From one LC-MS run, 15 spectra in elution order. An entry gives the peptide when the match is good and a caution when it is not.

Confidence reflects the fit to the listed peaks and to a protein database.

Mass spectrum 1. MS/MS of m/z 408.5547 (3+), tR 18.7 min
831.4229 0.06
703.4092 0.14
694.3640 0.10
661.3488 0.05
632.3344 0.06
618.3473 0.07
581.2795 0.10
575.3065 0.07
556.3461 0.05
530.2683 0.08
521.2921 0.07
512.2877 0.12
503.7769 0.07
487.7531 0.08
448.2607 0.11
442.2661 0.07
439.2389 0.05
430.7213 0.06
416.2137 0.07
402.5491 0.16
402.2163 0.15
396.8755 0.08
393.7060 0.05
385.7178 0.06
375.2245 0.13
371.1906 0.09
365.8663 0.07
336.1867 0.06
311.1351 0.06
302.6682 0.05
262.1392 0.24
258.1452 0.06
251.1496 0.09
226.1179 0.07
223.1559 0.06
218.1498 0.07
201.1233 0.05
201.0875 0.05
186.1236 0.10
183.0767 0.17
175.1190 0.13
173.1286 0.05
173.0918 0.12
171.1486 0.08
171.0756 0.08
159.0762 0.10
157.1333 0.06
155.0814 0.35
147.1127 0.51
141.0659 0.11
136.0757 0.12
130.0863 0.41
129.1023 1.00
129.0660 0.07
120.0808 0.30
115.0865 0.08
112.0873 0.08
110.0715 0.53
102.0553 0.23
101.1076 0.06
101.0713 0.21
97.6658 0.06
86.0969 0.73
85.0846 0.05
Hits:
1. EAQNRLHIDK (confidence 95%)
Modifications: none | Precursor mass error: +0.4 ppm | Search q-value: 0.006
Assignments:
147.11 y1
262.14 y2
375.22 y3
512.29 y4
448.26 y7 2+
201.09 b2
129.10 y1-H2O
130.09 y1-NH3
503.78 y8-NH3 2+
183.08 b2-H2O
311.14 b3-H2O
581.28 b5-H2O
694.36 b6-H2O
831.42 b7-H2O
416.21 b7-H2O 2+
530.27 b9-H2O 2+
102.06 a1
173.09 a2
402.55 p-H2O 3+
223.16 internal LH-CO
251.15 internal LH
521.29 internal NRLH
86.10 L/I immonium
101.07 Q immonium
101.11 K immonium
110.07 H immonium
112.09 R-NH3 immonium

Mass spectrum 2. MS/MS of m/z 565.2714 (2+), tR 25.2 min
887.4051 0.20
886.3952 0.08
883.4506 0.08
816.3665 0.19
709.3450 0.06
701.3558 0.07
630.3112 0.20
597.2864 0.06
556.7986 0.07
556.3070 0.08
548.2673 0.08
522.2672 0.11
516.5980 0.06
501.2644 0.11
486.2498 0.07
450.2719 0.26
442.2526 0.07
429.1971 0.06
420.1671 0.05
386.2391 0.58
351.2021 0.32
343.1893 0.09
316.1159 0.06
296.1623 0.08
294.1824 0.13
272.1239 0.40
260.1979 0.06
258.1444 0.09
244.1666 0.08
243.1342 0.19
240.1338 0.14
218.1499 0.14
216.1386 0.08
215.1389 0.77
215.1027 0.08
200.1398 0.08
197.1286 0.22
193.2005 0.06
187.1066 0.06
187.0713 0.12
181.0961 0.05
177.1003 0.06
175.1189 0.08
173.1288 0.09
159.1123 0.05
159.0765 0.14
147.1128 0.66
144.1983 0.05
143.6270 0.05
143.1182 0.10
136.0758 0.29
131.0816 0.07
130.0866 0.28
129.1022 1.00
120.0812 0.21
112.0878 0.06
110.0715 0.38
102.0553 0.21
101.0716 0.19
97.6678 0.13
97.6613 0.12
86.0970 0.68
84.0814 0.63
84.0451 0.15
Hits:
1. EIADAEDPAAK (confidence 99%)
Modifications: none | Precursor mass error: -1.4 ppm | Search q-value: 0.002
Assignments:
147.11 y1
218.15 y2
386.24 y4
501.26 y5
630.31 y6
701.36 y7
816.37 y8
887.41 y9
243.13 b2
429.20 b4
129.10 y1-H2O
130.09 y1-NH3
200.14 y2-H2O
296.16 b3-H2O
102.06 a1
215.14 a2
240.13 internal PAA
316.12 internal DAE
84.05 E-H2O immonium
84.08 K-NH3 immonium
86.10 L/I immonium

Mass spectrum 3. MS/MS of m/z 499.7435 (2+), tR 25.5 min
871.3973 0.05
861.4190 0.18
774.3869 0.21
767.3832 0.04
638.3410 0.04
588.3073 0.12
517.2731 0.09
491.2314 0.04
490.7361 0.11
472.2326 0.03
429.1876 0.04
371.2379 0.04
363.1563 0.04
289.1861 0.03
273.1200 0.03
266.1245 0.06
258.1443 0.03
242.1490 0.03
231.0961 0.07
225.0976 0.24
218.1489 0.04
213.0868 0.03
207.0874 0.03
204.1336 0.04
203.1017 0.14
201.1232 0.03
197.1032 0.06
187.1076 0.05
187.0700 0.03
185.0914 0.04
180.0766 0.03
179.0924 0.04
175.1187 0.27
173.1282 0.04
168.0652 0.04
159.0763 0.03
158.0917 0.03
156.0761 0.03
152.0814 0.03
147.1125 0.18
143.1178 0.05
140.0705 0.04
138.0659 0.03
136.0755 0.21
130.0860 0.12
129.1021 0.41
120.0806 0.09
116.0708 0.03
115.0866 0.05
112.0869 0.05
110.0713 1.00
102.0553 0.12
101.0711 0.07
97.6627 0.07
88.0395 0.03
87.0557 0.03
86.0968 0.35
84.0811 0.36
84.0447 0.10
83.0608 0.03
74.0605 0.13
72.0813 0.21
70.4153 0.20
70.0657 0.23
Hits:
1. HSWAGAVDR (confidence 90%)
Modifications: none | Precursor mass error: -0.5 ppm | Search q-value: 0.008
Assignments:
175.12 y1
517.27 y5
588.31 y6
774.39 y7
861.42 y8
225.10 b2
158.09 y1-NH3
273.12 y2-NH3
207.09 b2-H2O
197.10 a2
490.74 p-H2O 2+
491.23 p-NH3 2+
72.08 V immonium
88.04 D immonium
110.07 H immonium
112.09 R-NH3 immonium

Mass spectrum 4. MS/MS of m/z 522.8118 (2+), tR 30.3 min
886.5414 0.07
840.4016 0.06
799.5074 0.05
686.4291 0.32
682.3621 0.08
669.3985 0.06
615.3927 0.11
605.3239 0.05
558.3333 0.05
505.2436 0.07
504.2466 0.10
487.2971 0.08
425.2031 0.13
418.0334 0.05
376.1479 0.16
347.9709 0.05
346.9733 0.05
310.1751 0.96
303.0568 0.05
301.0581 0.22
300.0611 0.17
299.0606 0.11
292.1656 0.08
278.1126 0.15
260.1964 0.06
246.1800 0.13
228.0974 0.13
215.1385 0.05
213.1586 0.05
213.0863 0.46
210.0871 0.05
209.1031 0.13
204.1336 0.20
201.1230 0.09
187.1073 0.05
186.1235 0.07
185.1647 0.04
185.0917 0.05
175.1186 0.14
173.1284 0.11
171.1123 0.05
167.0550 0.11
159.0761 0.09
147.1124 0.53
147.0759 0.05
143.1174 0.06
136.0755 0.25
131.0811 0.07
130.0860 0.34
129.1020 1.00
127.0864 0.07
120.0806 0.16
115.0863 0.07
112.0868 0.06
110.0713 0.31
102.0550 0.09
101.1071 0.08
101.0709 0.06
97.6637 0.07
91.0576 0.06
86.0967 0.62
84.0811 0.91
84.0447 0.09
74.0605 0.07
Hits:
1. ASSIANVVRK (confidence 95%)
Modifications: none | Precursor mass error: +0.3 ppm | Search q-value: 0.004
Assignments:
147.11 y1
615.39 y5
686.43 y6
799.51 y7
886.54 y8
487.30 y9 2+
159.08 b2
129.10 y1-H2O
130.09 y1-NH3
669.40 y6-NH3
228.10 b3-H2O
131.08 a2
84.08 K-NH3 immonium
86.10 L/I immonium
101.11 K immonium
112.09 R-NH3 immonium

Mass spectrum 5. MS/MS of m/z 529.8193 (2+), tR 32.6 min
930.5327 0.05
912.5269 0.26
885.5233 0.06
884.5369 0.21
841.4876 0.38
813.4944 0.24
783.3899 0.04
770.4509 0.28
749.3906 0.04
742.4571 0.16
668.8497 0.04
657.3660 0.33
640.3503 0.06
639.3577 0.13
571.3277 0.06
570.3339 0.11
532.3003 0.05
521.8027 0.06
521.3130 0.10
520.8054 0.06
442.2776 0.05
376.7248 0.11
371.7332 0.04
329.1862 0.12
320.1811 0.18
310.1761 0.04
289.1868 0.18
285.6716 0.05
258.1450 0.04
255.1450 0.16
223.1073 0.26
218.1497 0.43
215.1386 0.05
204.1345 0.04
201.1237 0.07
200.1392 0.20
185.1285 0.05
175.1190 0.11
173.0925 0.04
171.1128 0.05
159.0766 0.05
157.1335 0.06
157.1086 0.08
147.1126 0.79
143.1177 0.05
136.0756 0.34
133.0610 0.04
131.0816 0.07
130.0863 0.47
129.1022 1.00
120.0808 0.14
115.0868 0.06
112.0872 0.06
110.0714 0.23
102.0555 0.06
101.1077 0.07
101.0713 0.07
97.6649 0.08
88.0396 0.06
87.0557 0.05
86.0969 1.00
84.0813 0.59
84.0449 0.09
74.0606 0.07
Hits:
1. RTLAQSLAAK (confidence 95%)
Modifications: none | Precursor mass error: -0.3 ppm | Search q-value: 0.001
Assignments:
147.11 y1
218.15 y2
289.19 y3
442.28 b4
570.33 b5
285.67 b5 2+
657.37 b6
329.19 b6 2+
770.45 b7
841.49 b8
912.53 b9
129.10 y1-H2O
130.09 y1-NH3
200.14 y2-H2O
201.12 y2-NH3
639.36 b6-H2O
320.18 b6-H2O 2+
376.72 b7-H2O 2+
742.46 a7
813.49 a8
157.13 internal LA-CO
185.13 internal LA
215.14 internal TL
74.06 T immonium
84.04 Q-NH3 immonium
84.08 K-NH3 immonium
86.10 L/I immonium
101.07 Q immonium
101.11 K immonium
112.09 R-NH3 immonium

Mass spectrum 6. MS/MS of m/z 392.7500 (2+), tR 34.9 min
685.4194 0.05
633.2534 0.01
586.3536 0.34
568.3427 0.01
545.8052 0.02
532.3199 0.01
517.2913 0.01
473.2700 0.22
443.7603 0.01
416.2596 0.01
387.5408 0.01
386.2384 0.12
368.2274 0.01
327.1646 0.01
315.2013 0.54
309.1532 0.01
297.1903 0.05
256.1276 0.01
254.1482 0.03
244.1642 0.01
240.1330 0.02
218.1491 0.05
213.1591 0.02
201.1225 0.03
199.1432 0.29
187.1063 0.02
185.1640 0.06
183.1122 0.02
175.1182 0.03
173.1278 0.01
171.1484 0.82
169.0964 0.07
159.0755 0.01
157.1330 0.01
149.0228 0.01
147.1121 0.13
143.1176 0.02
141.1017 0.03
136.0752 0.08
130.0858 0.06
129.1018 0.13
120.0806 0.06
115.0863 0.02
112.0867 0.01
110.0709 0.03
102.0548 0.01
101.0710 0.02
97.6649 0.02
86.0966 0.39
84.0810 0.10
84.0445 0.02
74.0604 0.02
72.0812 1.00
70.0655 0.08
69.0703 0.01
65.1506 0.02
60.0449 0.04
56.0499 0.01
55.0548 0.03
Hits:
1. VVISAPAK (confidence 98%)
Modifications: none | Precursor mass error: +0.0 ppm | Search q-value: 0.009
Assignments:
147.11 y1
218.15 y2
315.20 y3
386.24 y4
473.27 y5
586.35 y6
685.42 y7
199.14 b2
129.10 y1-H2O
130.09 y1-NH3
201.12 y2-NH3
297.19 y3-H2O
368.23 y4-H2O
568.34 y6-H2O
171.15 a2
141.10 internal AP-CO
159.08 internal SA
169.10 internal AP
185.16 internal VI-CO
213.16 internal VI
240.13 internal APA
256.13 internal SAP
327.16 internal SAPA
60.04 S immonium
70.07 P immonium
72.08 V immonium
84.08 K-NH3 immonium
86.10 L/I immonium

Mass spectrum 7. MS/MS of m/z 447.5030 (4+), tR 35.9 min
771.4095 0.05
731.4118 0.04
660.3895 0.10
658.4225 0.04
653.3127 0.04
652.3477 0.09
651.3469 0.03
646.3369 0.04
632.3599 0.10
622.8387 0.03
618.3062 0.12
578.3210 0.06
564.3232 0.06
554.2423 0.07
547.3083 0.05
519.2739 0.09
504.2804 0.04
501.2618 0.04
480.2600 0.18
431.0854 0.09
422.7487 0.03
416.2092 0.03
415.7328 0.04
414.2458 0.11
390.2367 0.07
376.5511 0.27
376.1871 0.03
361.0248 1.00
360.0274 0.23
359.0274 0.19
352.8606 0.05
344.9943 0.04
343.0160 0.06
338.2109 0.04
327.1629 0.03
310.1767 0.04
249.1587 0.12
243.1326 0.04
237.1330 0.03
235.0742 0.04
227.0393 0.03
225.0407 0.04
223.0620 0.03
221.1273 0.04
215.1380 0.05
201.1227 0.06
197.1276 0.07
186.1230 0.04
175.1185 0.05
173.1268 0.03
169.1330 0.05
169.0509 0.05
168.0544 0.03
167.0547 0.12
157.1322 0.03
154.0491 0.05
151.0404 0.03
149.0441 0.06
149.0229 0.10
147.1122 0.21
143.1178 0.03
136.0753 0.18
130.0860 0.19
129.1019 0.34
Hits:
1. DRQRFAGKPVIESGVK (confidence 98%)
Modifications: none | Precursor mass error: -1.2 ppm | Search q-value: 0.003
Assignments:
147.11 y1
390.24 y4
519.27 y5
632.36 y6
416.21 b7 2+
480.26 b8 2+
352.86 b9 3+
578.32 b10 2+
771.41 b14 2+
129.10 y1-H2O
130.09 y1-NH3
501.26 y5-H2O

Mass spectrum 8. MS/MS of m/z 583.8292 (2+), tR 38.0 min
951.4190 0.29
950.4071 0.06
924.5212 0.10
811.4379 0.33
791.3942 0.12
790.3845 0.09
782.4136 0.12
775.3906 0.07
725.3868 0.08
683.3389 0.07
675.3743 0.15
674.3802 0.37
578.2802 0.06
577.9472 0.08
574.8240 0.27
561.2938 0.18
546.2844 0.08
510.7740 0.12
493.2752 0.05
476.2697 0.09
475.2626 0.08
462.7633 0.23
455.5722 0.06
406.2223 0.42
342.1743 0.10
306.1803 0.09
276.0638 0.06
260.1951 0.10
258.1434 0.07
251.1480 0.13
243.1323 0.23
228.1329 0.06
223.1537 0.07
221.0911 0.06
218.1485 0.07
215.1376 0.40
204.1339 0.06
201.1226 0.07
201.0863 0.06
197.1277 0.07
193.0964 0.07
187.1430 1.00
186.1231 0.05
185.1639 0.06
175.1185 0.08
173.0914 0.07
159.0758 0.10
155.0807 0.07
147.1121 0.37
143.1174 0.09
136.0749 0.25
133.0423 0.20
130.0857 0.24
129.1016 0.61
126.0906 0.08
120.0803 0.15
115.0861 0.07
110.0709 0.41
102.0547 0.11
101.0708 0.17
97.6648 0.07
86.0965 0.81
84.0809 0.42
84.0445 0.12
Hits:
1. ELLHLEREK (confidence 85%)
Modifications: none | Precursor mass error: -1.4 ppm | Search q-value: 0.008
Assignments:
147.11 y1
561.29 y4
674.38 y5
811.44 y6
406.22 y6 2+
924.52 y7
462.76 y7 2+
243.13 b2
493.28 b4
510.77 b8 2+
129.10 y1-H2O
130.09 y1-NH3
258.14 y2-H2O
475.26 b4-H2O
102.05 a1
215.14 a2
574.82 p-H2O 2+
223.15 internal LH-CO
251.15 internal LH
84.04 E-H2O immonium
84.08 K-NH3 immonium
86.10 L/I immonium
110.07 H immonium

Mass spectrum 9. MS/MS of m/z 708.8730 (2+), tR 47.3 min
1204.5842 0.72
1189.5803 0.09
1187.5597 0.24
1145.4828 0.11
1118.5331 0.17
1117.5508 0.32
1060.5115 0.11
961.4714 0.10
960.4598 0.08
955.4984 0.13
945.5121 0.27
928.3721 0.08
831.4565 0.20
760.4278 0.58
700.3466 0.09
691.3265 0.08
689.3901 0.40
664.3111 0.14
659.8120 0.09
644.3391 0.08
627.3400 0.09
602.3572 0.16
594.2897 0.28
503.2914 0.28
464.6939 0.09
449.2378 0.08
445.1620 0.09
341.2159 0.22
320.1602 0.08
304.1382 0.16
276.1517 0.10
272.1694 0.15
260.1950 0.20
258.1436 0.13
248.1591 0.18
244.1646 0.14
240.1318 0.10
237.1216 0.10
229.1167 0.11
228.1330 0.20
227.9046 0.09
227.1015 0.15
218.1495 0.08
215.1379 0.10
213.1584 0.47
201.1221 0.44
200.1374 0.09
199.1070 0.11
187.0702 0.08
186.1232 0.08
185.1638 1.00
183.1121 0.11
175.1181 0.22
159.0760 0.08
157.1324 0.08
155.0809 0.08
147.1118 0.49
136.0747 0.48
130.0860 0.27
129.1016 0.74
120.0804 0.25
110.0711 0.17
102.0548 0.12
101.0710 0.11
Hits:
1. VISGDNAASVGAVTR (confidence 99%)
Modifications: none | Precursor mass error: -3.8 ppm | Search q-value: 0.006
Assignments:
175.12 y1
503.29 y5
602.36 y6
689.39 y7
760.43 y8
831.46 y9
945.51 y10
1117.55 y12
1204.58 y13
213.16 b2
1187.56 y13-NH3
185.16 a2
228.13 internal VGA
240.13 internal ISG-H2O
258.14 internal ISG

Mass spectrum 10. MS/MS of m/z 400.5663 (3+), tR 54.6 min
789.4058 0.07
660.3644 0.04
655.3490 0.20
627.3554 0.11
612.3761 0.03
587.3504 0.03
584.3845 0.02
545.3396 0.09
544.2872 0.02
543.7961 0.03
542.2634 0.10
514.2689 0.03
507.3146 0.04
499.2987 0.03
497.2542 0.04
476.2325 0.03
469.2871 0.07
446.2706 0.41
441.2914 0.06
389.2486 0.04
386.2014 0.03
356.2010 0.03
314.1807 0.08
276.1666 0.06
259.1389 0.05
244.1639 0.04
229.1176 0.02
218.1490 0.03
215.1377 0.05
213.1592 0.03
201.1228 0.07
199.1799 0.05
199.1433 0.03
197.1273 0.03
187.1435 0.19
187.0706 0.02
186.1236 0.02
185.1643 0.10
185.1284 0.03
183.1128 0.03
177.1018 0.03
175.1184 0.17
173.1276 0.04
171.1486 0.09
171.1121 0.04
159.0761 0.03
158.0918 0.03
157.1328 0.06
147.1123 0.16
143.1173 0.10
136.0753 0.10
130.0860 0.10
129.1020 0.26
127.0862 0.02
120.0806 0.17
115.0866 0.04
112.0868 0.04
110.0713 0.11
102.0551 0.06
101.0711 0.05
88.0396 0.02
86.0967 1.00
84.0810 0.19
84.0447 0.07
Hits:
1. ADARGALVGLTR (confidence 95%)
Modifications: none | Precursor mass error: -1.0 ppm | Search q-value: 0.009
Assignments:
175.12 y1
276.17 y2
389.25 y3
446.27 y4
545.34 y5
507.31 y10 2+
187.07 b2
542.26 b6
655.35 b7
158.09 y1-NH3
259.14 y2-NH3
186.12 y3-H2O 2+
159.08 a2
514.27 a6
627.36 a7
143.12 internal GL-CO
157.13 internal AL-CO
171.11 internal GL
185.13 internal AL
185.16 internal LV-CO
187.14 internal LT-CO
197.13 internal LT-H2O
213.16 internal LV
215.14 internal LT
356.20 internal ARGA
86.10 L/I immonium
88.04 D immonium
112.09 R-NH3 immonium

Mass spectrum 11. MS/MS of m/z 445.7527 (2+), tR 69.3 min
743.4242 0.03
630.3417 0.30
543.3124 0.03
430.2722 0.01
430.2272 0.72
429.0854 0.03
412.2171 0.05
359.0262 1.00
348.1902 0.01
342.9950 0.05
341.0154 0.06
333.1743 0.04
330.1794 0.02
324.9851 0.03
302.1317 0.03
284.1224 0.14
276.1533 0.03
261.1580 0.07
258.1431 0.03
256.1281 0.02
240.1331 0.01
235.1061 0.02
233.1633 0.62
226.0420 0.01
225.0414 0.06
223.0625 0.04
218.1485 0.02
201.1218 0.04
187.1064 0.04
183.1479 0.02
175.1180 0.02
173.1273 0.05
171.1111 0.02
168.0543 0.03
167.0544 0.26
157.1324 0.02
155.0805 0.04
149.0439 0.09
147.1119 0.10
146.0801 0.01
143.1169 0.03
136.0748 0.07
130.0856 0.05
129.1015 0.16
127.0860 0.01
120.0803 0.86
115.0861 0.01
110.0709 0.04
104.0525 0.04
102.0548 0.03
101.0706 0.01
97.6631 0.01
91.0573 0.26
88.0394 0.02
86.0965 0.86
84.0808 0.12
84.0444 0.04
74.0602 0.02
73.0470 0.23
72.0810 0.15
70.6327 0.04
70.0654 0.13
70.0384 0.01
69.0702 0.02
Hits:
1. FISLPGEK (confidence 98%)
Modifications: none | Precursor mass error: -0.1 ppm | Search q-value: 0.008
Assignments:
147.11 y1
276.15 y2
333.17 y3
430.23 y4
543.31 y5
630.34 y6
743.42 y7
261.16 b2
348.19 b3
129.10 y1-H2O
130.09 y1-NH3
258.14 y2-H2O
412.22 y4-H2O
330.18 b3-H2O
233.16 a2
127.09 internal PG-CO
155.08 internal PG
173.13 internal IS-CO
201.12 internal IS
284.12 internal PGE
70.07 P immonium
84.04 E-H2O immonium
84.08 K-NH3 immonium
86.10 L/I immonium
102.05 E immonium
120.08 F immonium

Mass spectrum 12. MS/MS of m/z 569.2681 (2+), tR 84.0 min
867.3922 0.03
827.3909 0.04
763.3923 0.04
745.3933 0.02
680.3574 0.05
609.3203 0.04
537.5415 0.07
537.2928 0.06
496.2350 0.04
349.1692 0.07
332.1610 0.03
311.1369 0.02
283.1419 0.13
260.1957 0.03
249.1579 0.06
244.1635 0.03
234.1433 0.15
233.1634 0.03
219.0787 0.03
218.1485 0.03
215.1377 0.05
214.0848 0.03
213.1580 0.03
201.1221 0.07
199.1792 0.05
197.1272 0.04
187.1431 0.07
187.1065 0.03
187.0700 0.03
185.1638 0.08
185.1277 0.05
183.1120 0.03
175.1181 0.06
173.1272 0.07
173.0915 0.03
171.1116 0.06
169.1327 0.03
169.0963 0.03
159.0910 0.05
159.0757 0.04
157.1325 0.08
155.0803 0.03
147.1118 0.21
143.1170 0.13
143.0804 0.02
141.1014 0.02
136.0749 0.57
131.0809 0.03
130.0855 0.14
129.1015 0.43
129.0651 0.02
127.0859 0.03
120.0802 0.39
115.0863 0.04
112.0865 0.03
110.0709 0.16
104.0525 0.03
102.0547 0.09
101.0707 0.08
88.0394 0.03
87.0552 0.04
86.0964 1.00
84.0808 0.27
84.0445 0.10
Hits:
1. YFM[Oxidation]ALFDSK (confidence 98%)
Modifications: oxidation on M3 | Precursor mass error: +0.4 ppm | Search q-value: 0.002
Assignments:
147.11 y1
234.14 y2
349.17 y3
496.24 y4
609.32 y5
680.36 y6
827.39 y7
311.14 b2
129.10 y1-H2O
130.09 y1-NH3
763.39 y7-CH4SO
283.14 a2
157.13 internal AL-CO
185.13 internal AL
219.08 internal M[Oxidation]A
332.16 internal M[Oxidation]AL
84.08 K-NH3 immonium
86.10 L/I immonium
88.04 D immonium
104.05 M immonium
120.08 F immonium
136.07 Y immonium

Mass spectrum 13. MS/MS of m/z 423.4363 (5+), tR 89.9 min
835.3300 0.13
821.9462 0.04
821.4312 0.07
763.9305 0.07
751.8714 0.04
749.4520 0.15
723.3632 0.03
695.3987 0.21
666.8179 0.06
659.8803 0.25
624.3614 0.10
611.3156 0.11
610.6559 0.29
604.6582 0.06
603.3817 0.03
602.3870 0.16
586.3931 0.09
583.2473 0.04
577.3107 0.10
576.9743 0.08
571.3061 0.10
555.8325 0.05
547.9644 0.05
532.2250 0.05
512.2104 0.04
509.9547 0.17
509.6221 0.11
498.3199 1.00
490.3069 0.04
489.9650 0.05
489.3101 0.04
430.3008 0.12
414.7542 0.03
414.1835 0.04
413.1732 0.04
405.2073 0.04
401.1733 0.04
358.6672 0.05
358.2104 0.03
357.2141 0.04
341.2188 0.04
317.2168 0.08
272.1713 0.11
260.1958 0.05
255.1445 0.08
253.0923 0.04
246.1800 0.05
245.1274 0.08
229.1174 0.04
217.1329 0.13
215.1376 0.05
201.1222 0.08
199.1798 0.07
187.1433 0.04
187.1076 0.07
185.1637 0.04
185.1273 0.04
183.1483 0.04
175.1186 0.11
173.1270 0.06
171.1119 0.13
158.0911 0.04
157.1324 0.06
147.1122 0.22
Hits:
1. IGITSDHAAHDLRIDLIPR (confidence 99%)
Modifications: none | Precursor mass error: +0.5 ppm | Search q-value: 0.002
Assignments:
175.12 y1
272.17 y2
498.32 y8 2+
555.83 y9 2+
624.36 y10 2+
659.88 y11 2+
695.40 y12 2+
763.93 y13 2+
509.62 y13 3+
547.96 y14 3+
610.66 y16 3+
171.11 b2
576.97 b16 3+
158.09 y1-NH3
255.14 y2-NH3
489.31 y8-H2O 2+
187.14 internal IT-CO
201.12 internal DL-CO
215.14 internal IT
229.12 internal DL
253.09 internal DH
509.95 y13 3+ isotope
577.31 b16 3+ isotope

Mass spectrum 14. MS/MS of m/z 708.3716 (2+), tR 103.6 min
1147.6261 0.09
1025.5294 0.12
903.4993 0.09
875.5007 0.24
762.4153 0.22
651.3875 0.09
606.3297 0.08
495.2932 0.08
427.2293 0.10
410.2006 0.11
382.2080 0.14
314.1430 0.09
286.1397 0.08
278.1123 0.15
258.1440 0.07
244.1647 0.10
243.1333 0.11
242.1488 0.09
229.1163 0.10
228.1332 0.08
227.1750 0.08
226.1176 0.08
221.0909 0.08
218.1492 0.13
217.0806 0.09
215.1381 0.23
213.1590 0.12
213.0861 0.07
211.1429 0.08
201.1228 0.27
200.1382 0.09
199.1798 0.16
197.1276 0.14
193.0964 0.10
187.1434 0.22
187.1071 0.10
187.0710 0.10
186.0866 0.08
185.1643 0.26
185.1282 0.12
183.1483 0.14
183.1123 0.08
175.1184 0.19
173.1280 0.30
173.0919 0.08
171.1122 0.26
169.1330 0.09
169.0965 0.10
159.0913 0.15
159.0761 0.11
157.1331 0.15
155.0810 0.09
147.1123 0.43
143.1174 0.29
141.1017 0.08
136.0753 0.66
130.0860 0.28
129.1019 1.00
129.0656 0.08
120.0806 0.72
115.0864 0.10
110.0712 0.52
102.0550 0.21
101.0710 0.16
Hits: no peptide assigned

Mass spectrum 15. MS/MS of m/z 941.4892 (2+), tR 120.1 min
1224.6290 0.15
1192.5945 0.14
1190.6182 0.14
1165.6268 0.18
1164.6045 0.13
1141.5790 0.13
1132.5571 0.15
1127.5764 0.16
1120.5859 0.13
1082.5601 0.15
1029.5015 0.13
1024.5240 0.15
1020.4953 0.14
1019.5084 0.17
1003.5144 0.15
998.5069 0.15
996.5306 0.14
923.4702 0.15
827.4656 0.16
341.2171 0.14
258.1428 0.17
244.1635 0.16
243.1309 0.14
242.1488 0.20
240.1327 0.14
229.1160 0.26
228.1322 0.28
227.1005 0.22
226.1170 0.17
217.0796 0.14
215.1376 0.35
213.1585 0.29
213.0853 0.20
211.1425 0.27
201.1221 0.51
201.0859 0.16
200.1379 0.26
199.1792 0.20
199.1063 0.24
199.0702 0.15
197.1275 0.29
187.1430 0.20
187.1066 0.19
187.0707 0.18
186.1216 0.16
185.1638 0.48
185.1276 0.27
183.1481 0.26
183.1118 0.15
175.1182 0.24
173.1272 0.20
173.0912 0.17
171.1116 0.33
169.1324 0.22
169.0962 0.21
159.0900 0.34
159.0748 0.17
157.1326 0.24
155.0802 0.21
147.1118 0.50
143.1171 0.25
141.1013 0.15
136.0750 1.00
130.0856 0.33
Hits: none found

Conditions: Conditions of this sample: organism: Homo sapiens; material: dental calculus (archaeological). Digestion was done with trypsin. Data were collected with HCD fragmentation on Q Exactive Plus.